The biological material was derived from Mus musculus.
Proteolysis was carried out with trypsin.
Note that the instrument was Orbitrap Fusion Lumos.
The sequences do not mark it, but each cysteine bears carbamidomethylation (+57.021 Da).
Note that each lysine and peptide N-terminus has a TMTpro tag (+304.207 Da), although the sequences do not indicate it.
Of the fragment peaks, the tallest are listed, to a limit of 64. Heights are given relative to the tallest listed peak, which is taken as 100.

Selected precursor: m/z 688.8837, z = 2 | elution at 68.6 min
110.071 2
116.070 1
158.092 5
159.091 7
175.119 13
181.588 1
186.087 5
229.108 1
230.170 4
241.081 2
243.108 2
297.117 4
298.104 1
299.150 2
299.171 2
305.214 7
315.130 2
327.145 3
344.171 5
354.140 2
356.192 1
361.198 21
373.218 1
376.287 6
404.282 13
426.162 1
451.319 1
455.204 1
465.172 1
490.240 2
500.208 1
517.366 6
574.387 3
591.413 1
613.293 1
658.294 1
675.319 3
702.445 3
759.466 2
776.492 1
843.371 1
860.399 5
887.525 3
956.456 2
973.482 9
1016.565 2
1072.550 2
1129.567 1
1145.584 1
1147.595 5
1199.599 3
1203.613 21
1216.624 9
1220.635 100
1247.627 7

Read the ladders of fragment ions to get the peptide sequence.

At charge 2+, a precursor m/z of 688.8837 gives a neutral mass of 1375.753 Da.

Here is the y series, read from the C-terminus and starting from water plus a proton (19.018):
y1 175.119: +156.101 = R
y2 361.198: +186.079 = W
y3 490.240: +129.042 = E
y5 675.319: +185.079 = a gap that may be A + N, or G + Q (this step gives no order)
y7 860.399: +185.080 = a gap that may be A + N, or G + Q (this step gives no order)
y8 973.482: +113.083 = L/I
Step from the final y ion to the whole peptide (MH+): 403.28 = V with the terminal +304.21

The b ions, taken from the N-terminus, build up from a proton (1.007):
b1 404.282: +403.275 = V with the terminal +304.21
b2 517.366: +113.084 = L/I
b3 574.387: +57.021 = G
b4 702.445: +128.058 = Q
b5 759.466: +57.021 = G
b6 887.525: +128.059 = Q
b7 1016.565: +129.040 = E
Step from the last b ion to MH+ less water: 342.18 = a gap that may be R + W (this step gives no order)

The matched peptide is VLGQGQEWR, calculated mass 1375.753 Da. Telling L from I takes more than these masses.

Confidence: very high
Matched peaks: 158.092 (y1-NH3), 159.091 (immonium W), 175.119 (y1), 243.108 (int(GQG)), 297.117 (int(GQE-H2O)), 299.171 (int(LGQ)), 305.214 (cleaved tag), 315.130 (int(GQE)), 344.171 (y2-NH3), 356.192 (int(LGQG)), 361.198 (y2), 376.287 (a1), 404.282 (b1), 490.240 (y3), 517.366 (b2), 574.387 (b3), 658.294 (y5-NH3), 675.319 (y5), 702.445 (b4), 759.466 (b5), 843.371 (y7-NH3), 860.399 (y7), 887.525 (b6), 956.456 (y8-NH3), 973.482 (y8), 1016.565 (b7)